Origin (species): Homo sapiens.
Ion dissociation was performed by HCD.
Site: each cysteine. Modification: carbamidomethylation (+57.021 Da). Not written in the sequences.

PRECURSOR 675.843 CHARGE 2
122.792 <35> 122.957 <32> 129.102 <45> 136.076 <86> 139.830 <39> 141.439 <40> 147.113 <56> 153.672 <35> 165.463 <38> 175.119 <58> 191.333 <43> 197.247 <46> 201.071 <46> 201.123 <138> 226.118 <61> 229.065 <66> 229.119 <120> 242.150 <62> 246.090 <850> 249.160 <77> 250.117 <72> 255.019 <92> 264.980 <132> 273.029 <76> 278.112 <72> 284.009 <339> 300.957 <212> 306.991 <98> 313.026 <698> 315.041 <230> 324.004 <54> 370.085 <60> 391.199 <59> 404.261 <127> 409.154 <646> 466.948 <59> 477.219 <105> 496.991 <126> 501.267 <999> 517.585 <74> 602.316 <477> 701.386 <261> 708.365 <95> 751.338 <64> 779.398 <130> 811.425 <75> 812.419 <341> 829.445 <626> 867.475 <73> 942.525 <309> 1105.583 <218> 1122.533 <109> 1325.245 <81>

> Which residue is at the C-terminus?
Residue: lysine (K).

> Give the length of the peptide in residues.
It has 11 residues.

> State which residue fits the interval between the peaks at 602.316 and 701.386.
Taking the difference yields 99.070, in agreement with valine (V), residue mass 99.068.

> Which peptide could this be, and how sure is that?
1) MNYIQVTPQEK (secure)

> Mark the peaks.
[(129.102, "y1-H2O"), (136.076, "imm Y"), (147.113, "y1"), (201.123, "VT internal"), (226.118, "PQ internal"), (229.065, "b2-NH3"), (242.150, "IQ internal"), (246.090, "b2"), (250.117, "NY-CO internal"), (278.112, "NY internal"), (391.199, "NYI internal"), (409.154, "b3"), (501.267, "y4"), (602.316, "y5"), (701.386, "y6"), (811.425, "y7-H2O"), (812.419, "y7-NH3"), (829.445, "y7"), (942.525, "y8"), (1105.583, "y9")]